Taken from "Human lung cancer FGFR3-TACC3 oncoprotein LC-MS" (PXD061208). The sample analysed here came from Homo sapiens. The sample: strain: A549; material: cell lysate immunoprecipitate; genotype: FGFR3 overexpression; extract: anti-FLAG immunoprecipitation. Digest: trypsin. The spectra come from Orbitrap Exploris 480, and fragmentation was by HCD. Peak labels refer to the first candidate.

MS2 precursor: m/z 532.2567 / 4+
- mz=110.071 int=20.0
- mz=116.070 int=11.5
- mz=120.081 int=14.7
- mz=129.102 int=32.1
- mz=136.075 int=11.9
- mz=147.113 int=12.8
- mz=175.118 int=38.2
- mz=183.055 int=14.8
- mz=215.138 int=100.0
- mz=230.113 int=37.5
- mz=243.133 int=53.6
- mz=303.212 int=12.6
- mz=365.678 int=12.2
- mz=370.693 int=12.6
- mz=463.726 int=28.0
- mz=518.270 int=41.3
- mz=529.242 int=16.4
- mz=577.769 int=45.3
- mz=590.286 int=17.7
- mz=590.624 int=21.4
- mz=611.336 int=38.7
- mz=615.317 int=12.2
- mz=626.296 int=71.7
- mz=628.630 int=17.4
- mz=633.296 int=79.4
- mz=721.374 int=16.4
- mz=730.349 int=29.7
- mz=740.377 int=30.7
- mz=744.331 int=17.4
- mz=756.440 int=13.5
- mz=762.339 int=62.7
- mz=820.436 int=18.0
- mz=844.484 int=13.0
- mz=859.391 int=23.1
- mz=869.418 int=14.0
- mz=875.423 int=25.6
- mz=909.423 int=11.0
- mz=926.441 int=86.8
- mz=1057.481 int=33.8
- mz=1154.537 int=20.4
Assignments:
110.071,imm H
120.081,imm F
175.118,y1
215.138,a2
243.133,b2
303.212,y2
370.693,y6^2
463.726,y8^2
518.270,int(DFRV)
529.242,y9^2
577.769,y10^2
590.286,y15^3
590.624,y15^3+i
611.336,y5
626.296,y11^2
628.630,y16^3
740.377,y6
869.418,y7
875.423,b7
909.423,y8-NH3
926.441,y8
1057.481,y9
1154.537,y10
Interpretation: LEDFRVDPPMGEEGNHKR
How sure: very high
Chemical formula: C90H140N28O30S | Bond coverage: 11 of 17 | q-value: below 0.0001 | Protein match: La-related protein 1 (LARP1, Q6PKG0)